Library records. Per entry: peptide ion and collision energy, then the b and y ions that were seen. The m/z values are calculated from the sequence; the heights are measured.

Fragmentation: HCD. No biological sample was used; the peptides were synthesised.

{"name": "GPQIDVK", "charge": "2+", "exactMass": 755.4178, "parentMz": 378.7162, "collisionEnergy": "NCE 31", "productMz": [246.1812, 147.1128, 155.0815, 602.3508, 474.2922, 361.2082, 283.1401, 350.2054, 511.2511, 396.2242, 699.4036], "i": [1.000, 0.599, 0.306, 0.222, 0.212, 0.203, 0.112, 0.101, 0.024, 0.019, 0.012], "assignment": ["y2", "y1", "b2", "y5", "y4", "y3", "b3", "y6(2+)", "b5", "b4", "y6"]}

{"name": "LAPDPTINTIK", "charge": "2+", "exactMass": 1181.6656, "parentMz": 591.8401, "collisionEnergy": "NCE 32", "productMz": [786.4720, 393.7396, 499.7795, 901.4989, 998.5517, 185.1284, 689.4192, 475.2875, 588.3715, 147.1128, 535.2980, 451.2531, 361.2445, 260.1969, 1069.5887], "i": [1.000, 0.465, 0.267, 0.200, 0.157, 0.087, 0.086, 0.072, 0.062, 0.040, 0.028, 0.026, 0.016, 0.013, 0.009], "assignment": ["y7", "y7(2+)", "y9(2+)", "y8", "y9", "b2", "y6", "y4", "y5", "y1", "y10(2+)", "y8(2+)", "y3", "y2", "y10"]}

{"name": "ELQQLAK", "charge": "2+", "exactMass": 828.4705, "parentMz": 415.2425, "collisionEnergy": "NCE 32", "productMz": [218.1499, 147.1128, 331.2340, 587.3511, 459.2926, 700.4352, 243.1339, 294.1792, 350.7213], "i": [1.000, 0.737, 0.553, 0.532, 0.455, 0.076, 0.049, 0.031, 0.023], "assignment": ["y2", "y1", "y3", "y5", "y4", "y6", "b2", "y5(2+)", "y6(2+)"]}

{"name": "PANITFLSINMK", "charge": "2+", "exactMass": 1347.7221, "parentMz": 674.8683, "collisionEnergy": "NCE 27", "productMz": [953.5125, 283.1401, 852.4648, 1180.6394, 396.2242, 169.0972, 592.3123, 705.3964, 1066.5966, 1251.6765, 497.2718, 392.1962, 147.1128, 644.3402, 505.2803, 757.4243, 626.3419, 278.1533, 844.4564], "i": [1.000, 0.548, 0.407, 0.385, 0.303, 0.244, 0.233, 0.211, 0.179, 0.163, 0.112, 0.106, 0.075, 0.072, 0.069, 0.066, 0.055, 0.054, 0.020], "assignment": ["y8", "b3", "y7", "y10", "b4", "b2", "y5", "y6", "y9", "y11", "b5", "y3", "y1", "b6", "y4", "b7", "y11(2+)", "y2", "b8"]}

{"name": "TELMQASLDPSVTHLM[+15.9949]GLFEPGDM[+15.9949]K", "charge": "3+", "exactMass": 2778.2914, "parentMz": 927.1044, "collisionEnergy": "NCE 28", "productMz": [344.1816, 895.9262, 231.0975, 563.2494, 1089.0164, 1053.4977, 953.4397, 294.1482, 1153.0455, 674.3178, 475.2221, 1009.9818, 1086.5135, 1218.5658, 1339.6292, 1275.1079, 1009.4659, 754.3496, 703.8258, 692.2920, 147.1128], "i": [1.000, 0.956, 0.818, 0.678, 0.583, 0.539, 0.340, 0.302, 0.216, 0.178, 0.174, 0.155, 0.145, 0.144, 0.108, 0.068, 0.065, 0.057, 0.057, 0.053, 0.027], "assignment": ["b3", "y16(2+)", "b2", "y5", "y20(2+)", "y19(2+)", "y17(2+)", "y2", "y21(2+)", "b6", "b4", "y18(2+)", "b10", "y22(2+)", "y24(2+)", "y23(2+)", "y9", "y13(2+)", "y12(2+)", "y6", "y1"]}

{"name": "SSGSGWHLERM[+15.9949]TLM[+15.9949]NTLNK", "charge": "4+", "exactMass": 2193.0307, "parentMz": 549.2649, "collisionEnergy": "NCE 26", "productMz": [673.9962, 549.2598, 549.2701, 703.0068, 175.0713, 654.9890, 748.3840, 816.9135, 625.9783, 147.1128, 261.1557, 691.8420, 589.3304, 736.3658, 627.3207, 606.9712, 374.2398], "i": [1.000, 0.909, 0.909, 0.392, 0.198, 0.109, 0.066, 0.057, 0.056, 0.053, 0.047, 0.033, 0.021, 0.019, 0.008, 0.008, 0.007], "assignment": ["y17(3+)", "b10(2+)", "y9(2+)", "y18(3+)", "b2", "y16(3+)", "y12(2+)", "y13(2+)", "y15(3+)", "y1", "y2", "y11(2+)", "y5", "y6", "y10(2+)", "y14(3+)", "y3"]}

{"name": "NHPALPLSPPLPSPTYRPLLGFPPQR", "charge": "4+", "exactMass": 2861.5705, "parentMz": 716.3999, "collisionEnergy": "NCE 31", "productMz": [678.3826, 863.4754, 533.2831, 968.5256, 968.5438, 830.4519, 771.4330, 252.1091, 743.4199, 1017.0702, 464.2560, 175.1190, 420.1990, 575.9860, 315.6715, 919.9992, 920.0174, 814.4570, 814.9490, 514.6245, 672.3828, 415.7296, 1137.6415, 701.3729, 497.2831, 630.3358, 512.7823, 644.3515], "i": [1.000, 0.862, 0.433, 0.363, 0.363, 0.299, 0.191, 0.165, 0.099, 0.080, 0.078, 0.077, 0.071, 0.069, 0.067, 0.066, 0.066, 0.063, 0.059, 0.055, 0.045, 0.044, 0.039, 0.038, 0.037, 0.035, 0.035, 0.018], "assignment": ["y18(3+)", "y15(2+)", "b5", "b18(2+)", "y17(2+)", "b8", "y13(2+)", "b2", "b7", "y18(2+)", "b9(2+)", "y1", "b4", "y15(3+)", "b6(2+)", "b17(2+)", "y16(2+)", "y7", "y14(2+)", "y13(3+)", "y11(2+)", "b8(2+)", "b11", "y6", "y4", "b6", "b10(2+)", "y5"]}

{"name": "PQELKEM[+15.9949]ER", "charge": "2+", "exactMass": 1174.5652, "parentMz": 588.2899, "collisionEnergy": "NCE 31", "productMz": [950.4612, 226.1186, 821.4186, 355.1612, 539.7635, 708.3345, 580.2396, 1078.5198, 175.1190, 468.2453, 475.7342, 304.1616, 451.1969], "i": [1.000, 0.856, 0.572, 0.552, 0.488, 0.460, 0.311, 0.129, 0.125, 0.108, 0.093, 0.087, 0.081], "assignment": ["y7", "b2", "y6", "b3", "y8(2+)", "y5", "y4", "y8", "y1", "b4", "y7(2+)", "y2", "y3"]}

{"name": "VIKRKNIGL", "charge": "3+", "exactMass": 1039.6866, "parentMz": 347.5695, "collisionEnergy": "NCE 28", "productMz": [471.3164, 414.7743, 132.1019, 455.3033, 189.1234, 828.5414, 426.7925, 213.1598, 700.4464, 370.2505, 302.2074, 739.4937, 544.3453], "i": [1.000, 0.641, 0.167, 0.164, 0.096, 0.052, 0.041, 0.040, 0.036, 0.032, 0.016, 0.013, 0.011], "assignment": ["y8(2+)", "y7(2+)", "y1", "b8(2+)", "y2", "y7", "b7(2+)", "b2", "y6", "b6(2+)", "y3", "b6", "y5"]}

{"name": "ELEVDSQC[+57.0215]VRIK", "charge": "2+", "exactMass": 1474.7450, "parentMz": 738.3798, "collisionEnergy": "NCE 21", "productMz": [890.4877, 1005.5146, 617.3165, 673.8585, 552.7952, 586.2719, 1104.5830, 416.2980, 372.1765, 243.1339, 147.1128, 608.7850, 260.1969], "i": [1.000, 0.873, 0.721, 0.664, 0.571, 0.427, 0.270, 0.231, 0.193, 0.179, 0.167, 0.149, 0.129], "assignment": ["y7", "y8", "y10(2+)", "y11(2+)", "y9(2+)", "b5", "y9", "y3", "b3", "b2", "y1", "b10(2+)", "y2"]}

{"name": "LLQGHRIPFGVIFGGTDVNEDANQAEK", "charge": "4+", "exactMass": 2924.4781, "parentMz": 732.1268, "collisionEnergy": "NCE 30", "productMz": [904.9940, 666.4009, 609.8589, 775.3581, 1018.4436, 660.3311, 739.9352, 904.4007, 768.4459, 796.9567, 589.2940, 818.4995, 560.3247, 347.1925, 147.1128, 954.5281, 847.4805, 1218.7106, 1331.7947, 276.1554, 475.2511, 705.4155, 1011.5496, 227.1754, 717.7164, 1117.5120, 509.7254, 549.3143, 409.7534, 531.8140, 1062.6207, 355.2340, 1169.1029, 1119.6422, 512.6331], "i": [1.000, 0.755, 0.646, 0.577, 0.474, 0.353, 0.329, 0.320, 0.240, 0.226, 0.220, 0.205, 0.149, 0.140, 0.122, 0.118, 0.115, 0.108, 0.089, 0.078, 0.077, 0.066, 0.065, 0.060, 0.040, 0.040, 0.032, 0.031, 0.030, 0.029, 0.027, 0.026, 0.021, 0.014, 0.007], "assignment": ["b17(2+)", "b12(2+)", "b11(2+)", "y7", "y9", "y6", "b13(2+)", "y8", "b14(2+)", "b15(2+)", "y5", "b7", "b10(2+)", "y3", "y1", "b18(2+)", "b16(2+)", "b11", "b12", "y2", "y4", "b6", "b19(2+)", "b2", "b20(3+)", "y10", "y9(2+)", "b5", "b7(2+)", "b9(2+)", "b9", "b3", "b22(2+)", "b10", "b14(3+)"]}

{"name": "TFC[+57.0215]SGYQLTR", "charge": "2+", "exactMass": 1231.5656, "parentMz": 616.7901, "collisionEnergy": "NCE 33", "productMz": [984.4567, 824.4261, 737.3940, 249.1234, 517.3093, 680.3726, 389.2507, 175.1190, 276.1666, 492.7320, 409.1540, 1131.5251, 566.2662], "i": [1.000, 0.680, 0.342, 0.152, 0.138, 0.105, 0.098, 0.086, 0.078, 0.053, 0.035, 0.021, 0.010], "assignment": ["y8", "y7", "y6", "b2", "y4", "y5", "y3", "y1", "y2", "y8(2+)", "b3", "y9", "y9(2+)"]}